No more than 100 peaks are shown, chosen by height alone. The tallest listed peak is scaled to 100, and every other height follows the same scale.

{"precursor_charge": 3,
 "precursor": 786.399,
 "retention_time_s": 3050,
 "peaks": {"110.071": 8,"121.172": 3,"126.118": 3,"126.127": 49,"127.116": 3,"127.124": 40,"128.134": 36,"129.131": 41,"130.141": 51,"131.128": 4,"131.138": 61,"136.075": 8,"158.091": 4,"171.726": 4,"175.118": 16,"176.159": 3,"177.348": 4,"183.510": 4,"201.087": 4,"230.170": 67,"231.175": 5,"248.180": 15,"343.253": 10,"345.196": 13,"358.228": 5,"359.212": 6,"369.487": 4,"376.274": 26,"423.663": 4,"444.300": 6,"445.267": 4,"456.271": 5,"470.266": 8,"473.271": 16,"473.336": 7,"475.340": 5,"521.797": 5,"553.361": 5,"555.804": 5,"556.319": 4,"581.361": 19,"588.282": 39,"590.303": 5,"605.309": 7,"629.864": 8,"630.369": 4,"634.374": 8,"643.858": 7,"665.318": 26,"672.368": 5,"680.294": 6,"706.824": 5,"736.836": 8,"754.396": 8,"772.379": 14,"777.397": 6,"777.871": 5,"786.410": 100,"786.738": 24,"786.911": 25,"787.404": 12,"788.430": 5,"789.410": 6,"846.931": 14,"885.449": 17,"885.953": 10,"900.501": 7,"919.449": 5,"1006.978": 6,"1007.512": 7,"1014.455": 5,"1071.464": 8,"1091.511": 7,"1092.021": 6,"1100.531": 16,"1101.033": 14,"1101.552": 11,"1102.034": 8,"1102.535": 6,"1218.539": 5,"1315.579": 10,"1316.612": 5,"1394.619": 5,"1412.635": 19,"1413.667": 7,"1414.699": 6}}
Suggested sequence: (+229.16)-DQDK(+229.16)PPFGSFDSGASTSR - 99%
PTMs: a TMT 6/10/11-plex tag on the N-terminus and a TMT 6/10/11-plex tag on K4
Monoisotopic mass: 2356.1701 Da
Matched intensity: 52%
Source protein: Nucleoporin NUP42 (Nup42, Q8CIC2)
Protein positions: 76-93
Protein's organism: Mus musculus
Stretches of unproven order: Q2-D3, S9-F10, S12-S17
Fragment matches: tag reporter 126.118 | tag reporter 126.127 | tag reporter 127.124 | tag reporter 128.134 | tag reporter 129.131 | tag reporter 130.141 | tag reporter 131.138 | y1-NH3 158.091 | y1 175.118 | intact tag 230.170 | intact tag 13C 231.175 | b1 345.196 | b4^2 473.271 | b5^2 521.797 | b3 588.282 | b7^2 643.858 | y7 665.318 | b8^2 672.368 | y14^2 706.824 | b10^2 789.410 | b11^2 846.931 | y15^2 885.449 | y15^2 13C 885.953 | y11 1071.464 | y12 1218.539 | y13 1315.579 | y14-H2O 1394.619 | y14 1412.635

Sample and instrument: Organisms in this study: Homo sapiens and Mus musculus. Sample conditions: method: TMT isobaric labelling, high pH reversed-phase fractionation, nanoLC-MS/MS DDA; fraction: fraction 10. Digest: trypsin. The experiment used HCD for fragmentation.